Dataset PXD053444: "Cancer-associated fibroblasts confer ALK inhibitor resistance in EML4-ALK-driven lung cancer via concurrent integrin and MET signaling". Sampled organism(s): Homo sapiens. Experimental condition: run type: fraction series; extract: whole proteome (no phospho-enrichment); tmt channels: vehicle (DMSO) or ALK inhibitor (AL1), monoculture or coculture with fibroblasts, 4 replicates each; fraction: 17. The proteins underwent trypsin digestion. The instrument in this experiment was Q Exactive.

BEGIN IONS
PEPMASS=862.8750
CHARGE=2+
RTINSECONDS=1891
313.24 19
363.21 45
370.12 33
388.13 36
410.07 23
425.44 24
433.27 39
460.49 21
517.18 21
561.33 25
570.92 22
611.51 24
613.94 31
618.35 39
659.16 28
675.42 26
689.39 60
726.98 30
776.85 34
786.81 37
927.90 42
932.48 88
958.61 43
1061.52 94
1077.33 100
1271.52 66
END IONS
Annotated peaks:
y3-H2O	388.13
b1	433.27
y4-H2O	517.18
b2	561.33
b3	618.35
b4	689.39
b7	932.48
b8	1061.52
Candidate sequences:
1. [TMTpro]-QQGAGDAEEEEEE (prob. 0.99)
Calculated monoisotopic mass: 1723.7345 Da
Precursor error: +0.5 ppm
Bonds covered: 6 of 12
Measured neutral mass: 1723.735 Da
Order taken from the database: G5-A7